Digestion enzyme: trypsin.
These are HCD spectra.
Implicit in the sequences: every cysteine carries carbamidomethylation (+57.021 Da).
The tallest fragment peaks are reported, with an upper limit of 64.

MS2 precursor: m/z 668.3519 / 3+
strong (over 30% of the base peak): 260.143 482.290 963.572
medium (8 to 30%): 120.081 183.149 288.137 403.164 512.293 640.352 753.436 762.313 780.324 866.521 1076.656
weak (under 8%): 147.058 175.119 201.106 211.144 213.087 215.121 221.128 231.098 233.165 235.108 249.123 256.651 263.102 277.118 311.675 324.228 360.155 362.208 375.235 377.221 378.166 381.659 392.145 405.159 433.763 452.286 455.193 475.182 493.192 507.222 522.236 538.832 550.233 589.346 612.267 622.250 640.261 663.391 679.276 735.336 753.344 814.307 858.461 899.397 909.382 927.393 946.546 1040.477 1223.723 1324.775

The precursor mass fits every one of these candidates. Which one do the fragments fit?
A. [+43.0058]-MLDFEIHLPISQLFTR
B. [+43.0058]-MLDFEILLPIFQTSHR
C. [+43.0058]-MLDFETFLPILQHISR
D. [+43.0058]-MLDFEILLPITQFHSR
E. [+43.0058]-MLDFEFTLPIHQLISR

Choose C, [+43.0058]-MLDFETFLPILQHISR. Match counts for b and y ions: 7 for A, 7 for B, 23 for C, 7 for D and 19 for E.

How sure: confident
Peak labels:
imm. F 120.081
a1 147.058
y1 175.119
int. LP-CO 183.149
int. LP 211.144
int. ET-H2O 213.087
int. TF-CO 221.128
int. ET 231.098
int. DF-CO 235.108
int. TF 249.123
y4^2 256.651
a2 260.143
int. DF 263.102
int. FE 277.118
b2 288.137
y5-H2O^2 311.675
int. LPI 324.228
int. FET-H2O 360.155
int. TFL 362.208
y3 375.235
y6^2 377.221
int. FET 378.166
int. DFE 392.145
b3 403.164
y7^2 433.763
int. PILQ 452.286
y8^2 482.290
int. DFET 493.192
y4 512.293
a4 522.236
y9^2 538.832
b4 550.233
int. PILQH 589.346
y5 640.352
b5 679.276
y6 753.436
b6-H2O 762.313
b6 780.324
y14^2 858.461
y7 866.521
a7 899.397
b7-H2O 909.382
b7 927.393
y8-NH3 946.546
y8 963.572
b8 1040.477
y9 1076.656
y10 1223.723
y11 1324.775